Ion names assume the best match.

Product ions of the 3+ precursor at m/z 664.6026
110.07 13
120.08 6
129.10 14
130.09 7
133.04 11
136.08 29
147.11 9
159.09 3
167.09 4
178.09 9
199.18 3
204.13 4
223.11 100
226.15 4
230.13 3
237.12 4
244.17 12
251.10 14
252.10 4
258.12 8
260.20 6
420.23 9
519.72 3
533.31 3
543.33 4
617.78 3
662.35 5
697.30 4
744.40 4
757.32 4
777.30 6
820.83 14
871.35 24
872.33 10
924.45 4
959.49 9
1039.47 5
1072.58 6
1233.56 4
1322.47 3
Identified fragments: [(147.11, "y1"), (260.20, "y2"), (420.23, "y3"), (533.31, "y4"), (662.35, "y5"), (924.45, "y7"), (1039.47, "y8"), (1233.56, "y9"), (697.30, "y10(2+)"), (820.83, "y12(2+)"), (871.35, "y13(2+)"), (251.10, "b2"), (129.10, "y1-H2O"), (130.09, "y1-NH3"), (223.11, "a2"), (110.07, "H immonium"), (120.08, "F immonium"), (133.04, "C(cam) immonium"), (136.08, "Y immonium")]
Call: SYTSC[Carbamidomethyl]C[Carbamidomethyl]H[Carbamidomethyl]DFDELC[Carbamidomethyl]LK - 90%
Modified residues: carbamidomethylation on C5, carbamidomethylation on C6, carbamidomethylation on H7 and carbamidomethylation on C13 | Elemental formula: C82H122N22O30S3 | Error: +0.0 ppm | Share of listed intensity explained: 72% | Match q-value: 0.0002

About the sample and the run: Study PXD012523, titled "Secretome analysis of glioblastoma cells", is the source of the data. This sample is of Homo sapiens origin. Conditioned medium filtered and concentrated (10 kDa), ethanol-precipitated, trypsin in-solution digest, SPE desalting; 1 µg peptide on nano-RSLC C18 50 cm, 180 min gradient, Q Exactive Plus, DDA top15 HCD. Conditions of this sample: strain: LN308 glioblastoma cell line; material: conditioned medium (secretome); medium: serum-free DMEM; extract: ethanol-precipitated proteins, tryptic digest. The digesting enzyme was trypsin. The fragmentation method was HCD.